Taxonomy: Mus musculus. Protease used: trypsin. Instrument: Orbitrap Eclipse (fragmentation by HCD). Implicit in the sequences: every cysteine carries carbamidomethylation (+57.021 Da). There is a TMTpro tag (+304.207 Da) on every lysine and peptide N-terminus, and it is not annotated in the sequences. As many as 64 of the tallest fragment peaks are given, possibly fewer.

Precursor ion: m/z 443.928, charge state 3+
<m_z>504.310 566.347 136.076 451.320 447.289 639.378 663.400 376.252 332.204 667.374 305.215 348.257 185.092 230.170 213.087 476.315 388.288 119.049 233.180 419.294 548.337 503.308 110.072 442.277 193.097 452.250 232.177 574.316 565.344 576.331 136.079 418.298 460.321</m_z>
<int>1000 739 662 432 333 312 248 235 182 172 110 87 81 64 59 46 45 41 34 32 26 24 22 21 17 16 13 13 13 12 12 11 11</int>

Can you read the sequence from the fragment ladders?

For precursor m/z 443.928 and charge 3+: neutral mass 1328.762 Da.

y ions read from the C-terminal end; the starting point is water plus a proton (19.018):
y1 451.320: +432.302 = K(+304.21)
y2 566.347: +115.027 = D
y3 663.400: +97.053 = P
Going from the last y ion to the whole peptide (MH+): 666.37 = a gap, left open

b series, N-terminal residue first, counted from a proton (1.007):
b1 376.252: +375.245 = A with the terminal +304.21
b2 447.289: +71.037 = A
b3 504.310: +57.021 = G
b4 667.374: +163.064 = Y
Last b ion to MH+ minus water: 644.38 = a gap, left open

The sequence assigned to this spectrum is AAGYPDK, and its computed mass is 1328.759 Da.

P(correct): 99%
Peak labels: 136.076 is imm Y; 185.092 is internal-PD-CO; 213.087 is internal-PD; 305.215 is intact tag; 332.204 is y3++; 348.257 is a1; 376.252 is b1; 419.294 is a2; 447.289 is b2; 451.320 is y1; 476.315 is a3; 504.310 is b3; 548.337 is y2-H2O; 566.347 is y2; 639.378 is a4; 663.400 is y3; 667.374 is b4